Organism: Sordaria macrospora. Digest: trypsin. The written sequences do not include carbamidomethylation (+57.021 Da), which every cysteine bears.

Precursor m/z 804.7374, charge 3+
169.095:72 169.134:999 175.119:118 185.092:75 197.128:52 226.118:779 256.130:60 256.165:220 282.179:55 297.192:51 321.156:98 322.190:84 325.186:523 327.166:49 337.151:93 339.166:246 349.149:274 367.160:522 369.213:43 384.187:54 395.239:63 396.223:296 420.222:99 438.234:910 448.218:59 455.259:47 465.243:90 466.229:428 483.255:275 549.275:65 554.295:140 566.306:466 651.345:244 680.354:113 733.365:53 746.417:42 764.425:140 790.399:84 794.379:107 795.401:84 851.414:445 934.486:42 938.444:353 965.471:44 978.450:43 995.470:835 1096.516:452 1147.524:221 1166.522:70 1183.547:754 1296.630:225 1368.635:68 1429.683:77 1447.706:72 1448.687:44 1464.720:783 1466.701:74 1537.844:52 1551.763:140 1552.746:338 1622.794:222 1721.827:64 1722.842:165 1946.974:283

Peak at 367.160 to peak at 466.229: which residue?
gap=99.069; residue=valine (V); residue mass=99.068

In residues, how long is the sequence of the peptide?
Peptide length = 24 residues.

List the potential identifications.
[-17.0265]-QASPVPQVASPALSTGSGNNPFFR, probability 99%

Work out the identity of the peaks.
internal-PV-CO (169.134), y(1) (175.119), internal-SP (185.092), internal-PV (197.128), internal-PQ (226.118), internal-ASP (256.130), internal-PAL (282.179), y(2) (322.190), internal-VPQ (325.186), internal-ASPA (327.166), a(4) (339.166), b(4)-H2O (349.149), b(4) (367.160), internal-SPAL (369.213), internal-PQVA (396.223), a(5) (438.234), b(5)-H2O (448.218), b(5) (466.229), internal-PQVAS (483.255), y(4)-NH3 (549.275), y(4) (566.306), y(5) (680.354), b(8) (790.399), y(7) (851.414), y(8) (938.444), y(19)-NH3^2 (965.471), y(9)-NH3 (978.450), y(9) (995.470), y(10) (1096.516), y(11)-NH3 (1166.522), y(11) (1183.547), y(12) (1296.630), y(14)-NH3 (1447.706), y(14) (1464.720), y(15) (1551.763), y(16) (1622.794), y(19) (1946.974)

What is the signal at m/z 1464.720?
m/z 1464.720 corresponds to y(14), i.e. the last 14 residues (PALSTGSGNNPFFR), charge 1+.

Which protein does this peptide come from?
EDE1 protein (SMACR_08160, A0A8S8ZCT8), residues 720 to 743.

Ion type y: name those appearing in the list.
y1, y2, y4, y5, y7, y8, y9, y10, y11, y12, y14, y15, y16 and y19.